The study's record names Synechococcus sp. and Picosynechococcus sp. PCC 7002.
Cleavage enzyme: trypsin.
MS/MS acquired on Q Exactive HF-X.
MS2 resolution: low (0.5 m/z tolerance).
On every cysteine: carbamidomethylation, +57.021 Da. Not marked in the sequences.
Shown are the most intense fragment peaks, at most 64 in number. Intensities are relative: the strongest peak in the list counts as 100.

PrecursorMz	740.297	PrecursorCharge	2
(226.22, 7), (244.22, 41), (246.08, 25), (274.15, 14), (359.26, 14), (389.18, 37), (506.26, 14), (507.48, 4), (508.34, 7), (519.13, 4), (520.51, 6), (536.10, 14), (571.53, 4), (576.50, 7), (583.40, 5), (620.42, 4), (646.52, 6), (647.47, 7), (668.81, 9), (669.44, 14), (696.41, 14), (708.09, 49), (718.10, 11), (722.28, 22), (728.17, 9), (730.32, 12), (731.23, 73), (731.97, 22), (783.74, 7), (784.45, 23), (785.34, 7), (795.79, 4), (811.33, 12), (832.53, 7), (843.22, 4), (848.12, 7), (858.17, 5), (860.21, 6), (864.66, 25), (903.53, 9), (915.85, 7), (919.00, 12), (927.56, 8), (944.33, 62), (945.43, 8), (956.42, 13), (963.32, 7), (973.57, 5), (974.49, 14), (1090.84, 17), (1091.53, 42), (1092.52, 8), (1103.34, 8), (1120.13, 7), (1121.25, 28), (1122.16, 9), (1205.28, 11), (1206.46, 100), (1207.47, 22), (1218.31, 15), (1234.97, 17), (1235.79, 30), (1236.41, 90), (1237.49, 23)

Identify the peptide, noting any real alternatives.
CLDFCDYFDPK - 0.99

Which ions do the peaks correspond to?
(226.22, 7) [y(2)-H2O], (244.22, 41) [y(2)], (246.08, 25) [a(2)], (274.15, 14) [b(2)], (359.26, 14) [y(3)], (389.18, 37) [b(3)], (506.26, 14) [y(4)], (507.48, 4) [unknown], (508.34, 7) [a(4)], (519.13, 4) [unknown], (520.51, 6) [unknown], (536.10, 14) [b(4)], (571.53, 4) [unknown], (576.50, 7) [unknown], (583.40, 5) [unknown], (620.42, 4) [unknown], (646.52, 6) [unknown], (647.47, 7) [unknown], (668.81, 9) [unknown], (669.44, 14) [y(5)], (696.41, 14) [b(5)], (708.09, 49) [unknown], (718.10, 11) [unknown], (722.28, 22) [unknown], (728.17, 9) [unknown], (730.32, 12) [unknown], (731.23, 73) [prec-H2O^2], (731.97, 22) [unknown], (783.74, 7) [unknown], (784.45, 23) [y(6)], (785.34, 7) [y(6) M+1], (795.79, 4) [unknown], (811.33, 12) [b(6)], (832.53, 7) [unknown], (843.22, 4) [unknown], (848.12, 7) [unknown], (858.17, 5) [unknown], (860.21, 6) [unknown], (864.66, 25) [unknown], (903.53, 9) [unknown], (915.85, 7) [unknown], (919.00, 12) [unknown], (927.56, 8) [unknown], (944.33, 62) [y(7)], (945.43, 8) [y(7) M+1], (956.42, 13) [b(7)-H2O], (963.32, 7) [unknown], (973.57, 5) [unknown], (974.49, 14) [b(7)], (1090.84, 17) [unknown], (1091.53, 42) [y(8)], (1092.52, 8) [y(8) M+1], (1103.34, 8) [b(8)-H2O], (1120.13, 7) [unknown], (1121.25, 28) [b(8)], (1122.16, 9) [b(8) M+1], (1205.28, 11) [unknown], (1206.46, 100) [y(9)], (1207.47, 22) [y(9) M+1], (1218.31, 15) [b(9)-H2O], (1234.97, 17) [unknown], (1235.79, 30) [unknown], (1236.41, 90) [b(9)], (1237.49, 23) [b(9) M+1]

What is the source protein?
NAD(P)H-quinone oxidoreductase subunit H (ndhH, Q8KX37, Picosynechococcus sp.), residues 176 to 186.

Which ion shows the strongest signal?
m/z 1206.46 is identified as y(9), representing the last 9 residues (DFCDYFDPK), charge 1+.